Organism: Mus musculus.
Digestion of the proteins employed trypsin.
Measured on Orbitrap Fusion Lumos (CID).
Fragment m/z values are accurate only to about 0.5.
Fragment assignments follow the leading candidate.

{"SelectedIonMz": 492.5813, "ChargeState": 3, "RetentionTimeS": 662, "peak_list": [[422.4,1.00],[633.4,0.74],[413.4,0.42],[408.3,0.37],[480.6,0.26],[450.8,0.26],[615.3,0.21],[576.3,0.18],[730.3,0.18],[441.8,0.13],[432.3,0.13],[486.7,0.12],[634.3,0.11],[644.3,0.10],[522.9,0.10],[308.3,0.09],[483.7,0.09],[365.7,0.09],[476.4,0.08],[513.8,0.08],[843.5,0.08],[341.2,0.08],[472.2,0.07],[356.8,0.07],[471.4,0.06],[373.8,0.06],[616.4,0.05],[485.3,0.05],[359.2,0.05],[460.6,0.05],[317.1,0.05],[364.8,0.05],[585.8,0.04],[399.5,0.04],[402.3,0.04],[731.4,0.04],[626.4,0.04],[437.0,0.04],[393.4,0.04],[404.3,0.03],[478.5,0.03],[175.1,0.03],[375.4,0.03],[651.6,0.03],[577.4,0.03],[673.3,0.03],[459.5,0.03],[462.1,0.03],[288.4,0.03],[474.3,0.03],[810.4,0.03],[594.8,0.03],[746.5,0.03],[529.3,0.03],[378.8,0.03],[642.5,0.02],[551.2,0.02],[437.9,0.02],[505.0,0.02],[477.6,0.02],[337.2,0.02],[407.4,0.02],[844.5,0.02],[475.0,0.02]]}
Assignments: 422.4 is b6 2+; 633.4 is y6; 413.4 is b6-H2O 2+; 450.8 is b7 2+; 576.3 is y5; 730.3 is b5; 441.8 is b7-H2O 2+; 634.3 is y6 iso1; 308.3 is y6-H2O 2+; 843.5 is b6; 373.8 is y7 2+; 359.2 is b1; 317.1 is y6 2+; 402.3 is y8 2+; 731.4 is b5 iso1; 175.1 is y1; 577.4 is y5 iso1; 673.3 is b4; 746.5 is y7; 844.5 is b6 iso1
Putative peptide: (+229.16)-EQEGGLGSENAR, near certain, 98%
Monoisotopic mass: 1474.7215 Da; Explained intensity: 56%; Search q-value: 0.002; Source protein: Craniofacial development protein 1 (Cfdp1, O88271); Precursor neutral mass: 1474.722 Da; Order not shown by the fragments: Q2-G4, S8-A11